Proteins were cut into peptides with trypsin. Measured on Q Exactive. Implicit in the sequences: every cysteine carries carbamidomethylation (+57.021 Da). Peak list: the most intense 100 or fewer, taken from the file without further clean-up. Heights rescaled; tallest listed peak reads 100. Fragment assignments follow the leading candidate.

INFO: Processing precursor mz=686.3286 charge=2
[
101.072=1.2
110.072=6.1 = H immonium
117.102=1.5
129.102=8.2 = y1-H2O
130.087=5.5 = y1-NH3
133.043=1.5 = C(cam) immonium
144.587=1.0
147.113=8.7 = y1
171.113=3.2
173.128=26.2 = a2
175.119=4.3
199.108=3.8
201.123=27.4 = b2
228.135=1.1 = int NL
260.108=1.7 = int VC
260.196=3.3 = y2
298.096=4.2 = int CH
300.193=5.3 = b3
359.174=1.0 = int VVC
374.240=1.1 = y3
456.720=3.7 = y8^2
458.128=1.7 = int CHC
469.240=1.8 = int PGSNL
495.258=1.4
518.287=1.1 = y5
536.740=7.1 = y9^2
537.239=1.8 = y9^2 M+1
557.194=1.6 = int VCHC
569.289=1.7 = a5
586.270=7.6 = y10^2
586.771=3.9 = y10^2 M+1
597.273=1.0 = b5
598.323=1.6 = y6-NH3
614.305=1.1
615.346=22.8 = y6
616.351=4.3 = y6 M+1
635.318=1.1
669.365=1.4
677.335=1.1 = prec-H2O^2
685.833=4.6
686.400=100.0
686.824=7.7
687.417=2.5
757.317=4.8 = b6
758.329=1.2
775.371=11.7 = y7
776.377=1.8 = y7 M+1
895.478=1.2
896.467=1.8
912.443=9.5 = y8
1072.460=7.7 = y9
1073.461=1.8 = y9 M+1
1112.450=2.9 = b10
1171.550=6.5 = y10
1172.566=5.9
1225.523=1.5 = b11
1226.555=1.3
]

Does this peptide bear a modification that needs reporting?
No, none.

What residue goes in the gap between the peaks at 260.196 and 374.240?
The match is asparagine (N): gap 114.044, residue mass 114.043.

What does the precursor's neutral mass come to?
A neutral mass of 1370.643 Da follows from (m/z − 1.00728) × 2.

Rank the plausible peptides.
TVVCHCPGSNLK (prob. 99%)